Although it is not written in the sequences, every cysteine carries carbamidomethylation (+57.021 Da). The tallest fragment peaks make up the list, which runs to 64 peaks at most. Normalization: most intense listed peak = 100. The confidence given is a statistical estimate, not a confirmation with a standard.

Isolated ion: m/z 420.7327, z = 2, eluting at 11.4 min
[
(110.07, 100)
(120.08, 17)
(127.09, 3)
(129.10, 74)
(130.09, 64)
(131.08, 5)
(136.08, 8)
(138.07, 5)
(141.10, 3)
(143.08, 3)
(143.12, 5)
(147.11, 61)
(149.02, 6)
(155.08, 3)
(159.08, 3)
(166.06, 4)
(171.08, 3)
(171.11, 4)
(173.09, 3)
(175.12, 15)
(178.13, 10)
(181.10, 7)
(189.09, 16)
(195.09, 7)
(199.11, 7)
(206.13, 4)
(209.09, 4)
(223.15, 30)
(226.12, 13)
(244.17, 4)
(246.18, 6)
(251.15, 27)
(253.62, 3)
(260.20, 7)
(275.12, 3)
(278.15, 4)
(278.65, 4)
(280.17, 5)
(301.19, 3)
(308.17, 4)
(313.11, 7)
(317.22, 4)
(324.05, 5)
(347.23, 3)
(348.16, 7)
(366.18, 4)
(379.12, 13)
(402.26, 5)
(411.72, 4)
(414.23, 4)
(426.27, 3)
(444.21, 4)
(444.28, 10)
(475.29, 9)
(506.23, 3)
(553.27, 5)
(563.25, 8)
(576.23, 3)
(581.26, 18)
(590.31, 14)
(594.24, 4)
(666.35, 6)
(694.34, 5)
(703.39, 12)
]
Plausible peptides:
#1 HLDGTGIK - confident, 99%
Modifications: none
Monoisotopic mass: 839.4501 Da
Bonds covered: 6 of 7
Source protein: Xdj1 protein (DASC09_054490, A0AAV5QTS5)
Position in protein: 312-319
Observed mass: 839.451 Da
Fragment ions: 110.07 [Imm-H], 129.10 [y(1)-18], 130.09 [y(1)-17], 131.08 [int. GT-28], 143.12 [int. GI-28], 147.11 [y(1)], 159.08 [int. GT], 171.11 [int. GI], 223.15 [a(2)], 251.15 [b(2)], 253.62 [b(5)-18^2], 260.20 [y(2)], 317.22 [y(3)], 348.16 [b(3)-18], 366.18 [b(3)], 475.29 [y(5)], 506.23 [b(5)-18], 553.27 [a(6)], 563.25 [b(6)-18], 581.26 [b(6)], 590.31 [y(6)], 703.39 [y(7)]

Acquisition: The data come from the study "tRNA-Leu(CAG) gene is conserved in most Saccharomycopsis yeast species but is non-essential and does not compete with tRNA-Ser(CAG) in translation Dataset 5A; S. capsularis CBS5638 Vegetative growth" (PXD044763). Species of origin: Saccharomycopsis capsularis. Sample conditions: strain: CBS5638; material: cells; time: 3 days (vegetative growth); medium: YPD agar. The proteins underwent trypsin digestion. Fragmentation: HCD; instrument: Q Exactive.